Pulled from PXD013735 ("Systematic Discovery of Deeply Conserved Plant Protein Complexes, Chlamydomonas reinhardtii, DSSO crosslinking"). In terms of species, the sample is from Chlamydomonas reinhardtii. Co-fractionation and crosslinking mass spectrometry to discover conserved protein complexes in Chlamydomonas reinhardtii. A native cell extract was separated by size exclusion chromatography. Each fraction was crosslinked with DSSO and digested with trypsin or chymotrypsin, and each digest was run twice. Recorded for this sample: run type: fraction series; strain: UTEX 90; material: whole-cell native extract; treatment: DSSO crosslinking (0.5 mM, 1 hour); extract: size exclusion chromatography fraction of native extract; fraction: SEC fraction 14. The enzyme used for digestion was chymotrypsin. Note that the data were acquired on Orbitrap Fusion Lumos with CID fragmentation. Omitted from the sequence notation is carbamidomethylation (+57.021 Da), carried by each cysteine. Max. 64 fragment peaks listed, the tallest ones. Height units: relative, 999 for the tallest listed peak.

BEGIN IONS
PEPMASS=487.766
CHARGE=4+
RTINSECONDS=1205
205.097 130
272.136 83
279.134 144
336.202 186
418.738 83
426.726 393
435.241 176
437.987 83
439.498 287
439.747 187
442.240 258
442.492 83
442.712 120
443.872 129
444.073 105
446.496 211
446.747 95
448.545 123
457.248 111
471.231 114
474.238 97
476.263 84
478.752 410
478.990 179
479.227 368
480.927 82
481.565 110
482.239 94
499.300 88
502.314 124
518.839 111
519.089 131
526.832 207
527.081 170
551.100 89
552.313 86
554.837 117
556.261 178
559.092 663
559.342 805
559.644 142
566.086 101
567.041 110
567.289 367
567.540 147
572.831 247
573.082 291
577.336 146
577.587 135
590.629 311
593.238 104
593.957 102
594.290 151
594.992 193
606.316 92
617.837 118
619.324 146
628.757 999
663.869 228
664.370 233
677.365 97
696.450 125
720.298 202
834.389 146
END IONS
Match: RDVKSQVSKPCKQQLF
How sure: 85%
Alternative assignments: none of these (15%)
Chemical formula: C84H142N26O25S; Calculated mass: 1947.0360 Da; Intensity explained: 7%; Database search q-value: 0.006; Species: Chlamydomonas reinhardtii
Peak annotations:
272.14 → b_2
442.24 → b_8-NH3++
499.30 → b_4
559.64 → y_14+++
594.99 → b_15+++
617.84 → y_10++